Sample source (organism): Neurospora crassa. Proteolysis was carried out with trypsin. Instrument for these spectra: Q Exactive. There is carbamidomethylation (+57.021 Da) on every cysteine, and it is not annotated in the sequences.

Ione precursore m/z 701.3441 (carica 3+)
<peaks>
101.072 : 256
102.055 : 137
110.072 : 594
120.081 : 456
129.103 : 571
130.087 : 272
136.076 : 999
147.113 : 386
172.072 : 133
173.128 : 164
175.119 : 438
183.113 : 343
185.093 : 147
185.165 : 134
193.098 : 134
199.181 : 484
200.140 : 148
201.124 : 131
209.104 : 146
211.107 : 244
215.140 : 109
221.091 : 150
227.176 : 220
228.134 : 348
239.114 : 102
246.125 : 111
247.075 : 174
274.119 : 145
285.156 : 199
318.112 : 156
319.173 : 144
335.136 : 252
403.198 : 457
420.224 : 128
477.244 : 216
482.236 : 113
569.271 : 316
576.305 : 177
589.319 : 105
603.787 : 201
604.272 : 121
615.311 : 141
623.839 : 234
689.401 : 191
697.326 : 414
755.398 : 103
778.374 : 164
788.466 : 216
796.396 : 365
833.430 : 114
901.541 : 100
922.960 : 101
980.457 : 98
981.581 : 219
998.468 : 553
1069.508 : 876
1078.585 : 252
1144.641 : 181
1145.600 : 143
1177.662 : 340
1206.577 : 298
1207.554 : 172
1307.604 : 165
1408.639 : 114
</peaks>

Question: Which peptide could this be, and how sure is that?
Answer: LNGYVFTTHAW[Oxidation]VQSYGSR
Assignment confidence: high, 90%

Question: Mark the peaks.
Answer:
imm(Q) 101.072
imm(H) 110.072
imm(F) 120.081
imm(Y) 136.076
int. NG 172.072
y1+ 175.119
int. GY-CO 193.098
a2+ 200.140
int. HA 209.104
b2-NH3+ 211.107
int. GY 221.091
b2+ 228.134
int. TH 239.114
int. AW[Oxidation]-CO 246.125
int. AW[Oxidation] 274.119
b3+ 285.156
y3+ 319.173
int. NGY 335.136
y4+ 482.236
y5+ 569.271
y10++ 603.787
y6+ 697.326
y13++ 778.374
y7+ 796.396
y8-H2O+ 980.457
y8+ 998.468
y9+ 1069.508
y10+ 1206.577
y11+ 1307.604

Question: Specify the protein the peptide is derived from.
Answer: 5-methyltetrahydropteroyltriglutamate--homocysteine S-methyltransferase (met-8, Q1K5P6), residues 508 to 525.

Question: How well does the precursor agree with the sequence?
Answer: m/z calculated: 701.3412. Resulting error: +4.2 ppm.

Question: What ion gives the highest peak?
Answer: m/z 136.076 corresponds to imm(Y), i.e. the immonium ion of tyrosine.

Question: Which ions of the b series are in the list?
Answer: b2 and b3.